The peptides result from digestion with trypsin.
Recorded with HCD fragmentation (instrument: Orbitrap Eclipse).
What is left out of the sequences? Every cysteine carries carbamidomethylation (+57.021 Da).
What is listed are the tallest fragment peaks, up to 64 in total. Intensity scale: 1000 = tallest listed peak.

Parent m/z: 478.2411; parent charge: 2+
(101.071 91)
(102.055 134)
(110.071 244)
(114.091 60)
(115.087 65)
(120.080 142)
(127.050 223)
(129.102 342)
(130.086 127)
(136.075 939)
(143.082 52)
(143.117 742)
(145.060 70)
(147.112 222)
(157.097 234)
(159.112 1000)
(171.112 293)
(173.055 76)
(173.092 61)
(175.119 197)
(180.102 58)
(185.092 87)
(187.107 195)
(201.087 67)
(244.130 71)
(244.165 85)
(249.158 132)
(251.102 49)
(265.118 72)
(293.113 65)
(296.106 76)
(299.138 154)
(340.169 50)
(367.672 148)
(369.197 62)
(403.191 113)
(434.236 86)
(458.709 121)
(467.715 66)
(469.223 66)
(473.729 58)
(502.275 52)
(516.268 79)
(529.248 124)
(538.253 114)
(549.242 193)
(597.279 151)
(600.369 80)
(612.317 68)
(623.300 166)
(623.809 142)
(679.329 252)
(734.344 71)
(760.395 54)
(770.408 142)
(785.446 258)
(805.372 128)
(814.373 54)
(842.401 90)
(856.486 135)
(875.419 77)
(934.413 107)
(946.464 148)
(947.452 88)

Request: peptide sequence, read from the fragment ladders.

Given a precursor m/z of 478.2411 and a charge of 2+, the neutral mass equals 954.468 Da.

y ladder, starting at 19.018 for water plus a proton, read from the C-terminus:
y1 175.119: +156.101 = R
y3 369.197: +194.078 = a mass that would fit G + H
y4 516.268: +147.071 = F
y5 679.329: +163.061 = Y
y6 842.401: +163.072 = Y
How far from the last y ion to MH+? 113.07 = L/I

Reading, N- to C-terminus: LYYF{194.078}R (unresolved stretches are given as masses). L stands for leucine or isoleucine, which have the same mass.

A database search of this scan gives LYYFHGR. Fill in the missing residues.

194.078: HG, 194.080 by calculation
Its calculated mass is 954.471 Da, and the precursor gives 954.468.

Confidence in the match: 99%
Interpreted peaks:
175.119,y1
369.197,y3
516.268,y4
679.329,y5
340.169,y5^2
842.401,y6
249.158,a2
110.071,immonium H
120.080,immonium F
136.075,immonium Y